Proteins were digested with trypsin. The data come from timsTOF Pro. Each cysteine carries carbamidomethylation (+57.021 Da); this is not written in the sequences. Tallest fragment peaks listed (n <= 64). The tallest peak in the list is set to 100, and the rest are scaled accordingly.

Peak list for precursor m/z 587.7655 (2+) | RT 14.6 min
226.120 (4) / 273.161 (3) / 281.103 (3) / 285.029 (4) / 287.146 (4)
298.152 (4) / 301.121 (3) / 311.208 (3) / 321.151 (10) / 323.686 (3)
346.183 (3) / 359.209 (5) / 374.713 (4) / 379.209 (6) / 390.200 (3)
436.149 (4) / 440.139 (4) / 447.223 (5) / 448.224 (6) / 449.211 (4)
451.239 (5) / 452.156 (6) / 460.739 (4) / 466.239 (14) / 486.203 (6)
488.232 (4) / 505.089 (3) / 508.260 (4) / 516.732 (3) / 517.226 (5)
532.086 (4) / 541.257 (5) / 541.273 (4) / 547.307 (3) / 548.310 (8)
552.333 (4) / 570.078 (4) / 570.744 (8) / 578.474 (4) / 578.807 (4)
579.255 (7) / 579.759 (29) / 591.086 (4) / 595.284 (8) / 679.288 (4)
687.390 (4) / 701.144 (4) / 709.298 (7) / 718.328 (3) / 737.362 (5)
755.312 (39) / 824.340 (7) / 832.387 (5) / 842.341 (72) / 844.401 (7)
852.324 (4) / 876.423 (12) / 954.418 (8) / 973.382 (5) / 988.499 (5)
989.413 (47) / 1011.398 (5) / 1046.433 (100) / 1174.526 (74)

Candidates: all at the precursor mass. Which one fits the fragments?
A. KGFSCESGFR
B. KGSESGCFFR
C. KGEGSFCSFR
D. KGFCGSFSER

The answer is KGFSCESGFR, option A. Ion matches (b and y): 8 for A, 3 for B, 2 for C and 3 for D.

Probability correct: 0.99
Peak labels: 379.209 y3, 448.224 y4-H2O, 449.211 y4-NH3, 452.156 internal GFSC, 466.239 y4, 486.203 y8-H2O^2, 579.255 p-NH3^2, 595.284 y5, 709.298 b6, 755.312 y6, 824.340 y7-H2O, 842.341 y7, 989.413 y8, 1046.433 y9, 1174.526 p